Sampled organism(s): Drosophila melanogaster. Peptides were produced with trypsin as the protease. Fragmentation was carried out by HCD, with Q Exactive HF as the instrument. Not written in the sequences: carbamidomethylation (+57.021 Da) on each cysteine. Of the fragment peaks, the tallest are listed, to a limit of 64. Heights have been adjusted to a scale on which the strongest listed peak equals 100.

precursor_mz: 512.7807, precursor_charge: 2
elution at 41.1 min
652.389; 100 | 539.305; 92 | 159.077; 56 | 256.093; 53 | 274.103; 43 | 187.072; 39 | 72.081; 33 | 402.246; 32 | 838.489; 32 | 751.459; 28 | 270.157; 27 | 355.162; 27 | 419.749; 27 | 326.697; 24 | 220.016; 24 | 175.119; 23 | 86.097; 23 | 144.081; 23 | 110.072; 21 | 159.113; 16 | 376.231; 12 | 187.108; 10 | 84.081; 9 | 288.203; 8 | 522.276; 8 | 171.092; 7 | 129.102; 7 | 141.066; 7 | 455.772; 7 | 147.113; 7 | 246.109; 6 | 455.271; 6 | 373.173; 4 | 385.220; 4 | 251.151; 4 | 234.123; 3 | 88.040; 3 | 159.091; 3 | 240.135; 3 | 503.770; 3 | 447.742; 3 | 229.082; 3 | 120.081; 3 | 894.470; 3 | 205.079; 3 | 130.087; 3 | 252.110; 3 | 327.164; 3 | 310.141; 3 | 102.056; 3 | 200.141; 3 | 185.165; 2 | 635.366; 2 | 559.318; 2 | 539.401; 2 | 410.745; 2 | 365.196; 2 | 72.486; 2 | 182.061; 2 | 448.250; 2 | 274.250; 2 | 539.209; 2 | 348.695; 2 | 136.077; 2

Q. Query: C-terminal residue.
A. R (arginine).

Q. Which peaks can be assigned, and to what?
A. imm(V) 72.08, imm(L/I) 86.10, a1 88.04, imm(H) 110.07, a2 159.08, internal SV-28 159.11, y1 175.12, b2 187.07, internal SV 187.11, a3 246.11, internal LH 251.15, internal HN 252.11, b3-18 256.09, y4(2+) 270.16, b3 274.10, y2 288.20, y5(2+) 326.70, b4-18 355.16, internal LHN 365.20, b4 373.17, y6(2+) 376.23, y3-17 385.22, y3 402.25, y7-18(2+) 410.75, y7(2+) 419.75, y8(2+) 455.27, y4-17 522.28, y4 539.31, y5-17 635.37, y5 652.39, y6 751.46, y7 838.49

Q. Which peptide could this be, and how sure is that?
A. DASVLHNLR, probability 99%

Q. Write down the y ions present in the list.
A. y1, y2, y3, y4, y5, y6, y7 and y8.

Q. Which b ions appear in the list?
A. b2, b3 and b4.

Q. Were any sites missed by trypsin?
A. Missed sites: 0.